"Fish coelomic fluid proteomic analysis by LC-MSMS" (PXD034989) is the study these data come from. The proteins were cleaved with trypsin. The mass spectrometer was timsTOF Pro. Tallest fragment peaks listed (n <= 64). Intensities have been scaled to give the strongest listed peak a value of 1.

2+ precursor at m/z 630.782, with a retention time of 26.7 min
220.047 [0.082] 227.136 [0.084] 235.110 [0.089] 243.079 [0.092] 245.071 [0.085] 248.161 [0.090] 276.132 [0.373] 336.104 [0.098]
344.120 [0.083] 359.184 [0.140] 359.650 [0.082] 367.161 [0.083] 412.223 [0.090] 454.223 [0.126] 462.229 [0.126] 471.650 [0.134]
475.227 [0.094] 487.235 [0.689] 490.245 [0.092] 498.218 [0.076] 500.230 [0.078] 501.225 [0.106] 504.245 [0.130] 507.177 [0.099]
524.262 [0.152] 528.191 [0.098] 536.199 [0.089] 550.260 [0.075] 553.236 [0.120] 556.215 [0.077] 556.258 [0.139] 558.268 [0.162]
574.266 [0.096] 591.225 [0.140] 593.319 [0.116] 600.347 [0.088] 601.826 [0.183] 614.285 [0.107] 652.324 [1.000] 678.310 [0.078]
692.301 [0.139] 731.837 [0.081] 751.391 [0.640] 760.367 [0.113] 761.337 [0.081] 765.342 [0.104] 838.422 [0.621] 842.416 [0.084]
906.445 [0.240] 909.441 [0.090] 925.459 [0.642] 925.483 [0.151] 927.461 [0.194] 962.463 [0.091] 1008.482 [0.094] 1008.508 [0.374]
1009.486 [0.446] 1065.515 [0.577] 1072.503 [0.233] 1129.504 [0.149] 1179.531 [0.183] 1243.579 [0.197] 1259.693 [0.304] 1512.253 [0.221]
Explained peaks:
y(2)	248.161
y(5)	652.324
y(6)	751.391
y(7)	838.422
y(8)	925.459
y(9)	1072.503
y(10)	1129.504
b(3)	336.104
y(3)-H2O	359.184
y(8)-H2O++	454.223
y(10)-CH4SO	1065.515
y(10)-H2O++	556.258
b(6)-H2O	591.225
b(7)-CH4SO	692.301
int SVFQ	462.229
int VFQE	504.245
Proposed peptide: MGM(ox)SSVFQETK
ID confidence: probable, 95%
Modified residues: oxidation on M3 | Chemical formula: C52H85N13O19S2 | Theoretical neutral mass: 1259.5526 Da | Intensity explained: 42% | Bond coverage: 7 of 10 | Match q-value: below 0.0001 | Observed mass: 1259.549 Da | Order not fixed by the main ion series: F7-E9, T10-K11